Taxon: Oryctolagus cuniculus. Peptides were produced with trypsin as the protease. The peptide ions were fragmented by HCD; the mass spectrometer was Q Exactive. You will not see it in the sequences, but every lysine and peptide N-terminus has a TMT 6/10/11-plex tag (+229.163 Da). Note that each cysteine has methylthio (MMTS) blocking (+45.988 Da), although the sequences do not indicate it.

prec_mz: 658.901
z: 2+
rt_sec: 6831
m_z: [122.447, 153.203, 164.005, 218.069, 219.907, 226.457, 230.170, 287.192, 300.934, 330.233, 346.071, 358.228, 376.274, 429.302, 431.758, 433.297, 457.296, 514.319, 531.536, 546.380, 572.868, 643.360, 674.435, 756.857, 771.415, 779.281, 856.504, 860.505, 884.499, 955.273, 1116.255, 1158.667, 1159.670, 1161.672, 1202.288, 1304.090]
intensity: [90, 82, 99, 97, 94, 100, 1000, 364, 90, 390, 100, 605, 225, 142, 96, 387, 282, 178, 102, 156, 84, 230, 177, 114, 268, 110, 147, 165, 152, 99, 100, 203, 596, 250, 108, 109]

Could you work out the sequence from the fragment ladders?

Precursor: m/z 658.901; charge: 2+; neutral mass: 1315.787 Da.

From a start of water plus a proton (19.018), the y ions read from the C-terminal end:
y1 376.274: +357.256 = K(+229.16)
y2 433.297: +57.023 = G
y3 546.380: +113.083 = L/I
y4 674.435: +128.055 = Q
y(n) 860.505: +186.070 = a gap that could be W, or A + D, or E + G
From the last y ion to the intact peptide (MH+): 456.29 = a gap that could be A + R, or L/I + N, or Q + V, after taking off the terminal +229.16

The b series goes from the N-terminus, and its starting value is a proton (1.007):
b1 287.192: +286.185 = G with the terminal +229.16
b2 358.228: +71.036 = A
b3 457.296: +99.068 = V
b4 514.319: +57.023 = G
b5 643.360: +129.041 = E
b6 771.415: +128.055 = Q
b7 884.499: +113.084 = L/I
From the final b ion to the whole peptide (MH+ minus water): 414.29 = a gap that could be G + K(+229.16)

Match: GAVGEQLGK, calculated mass 1315.787 Da. These steps cannot tell L from I.

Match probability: 99%
Matched peaks:
230.170 cleaved tag
358.228 b2+
330.233 a2+
433.297 y2+
287.192 b1+
457.296 b3+
771.415 b6+
643.360 b5+
376.274 y1+
514.319 b4+
674.435 y4+
860.505 y6+
546.380 y3+
884.499 b7+
856.504 a7+
429.302 a3+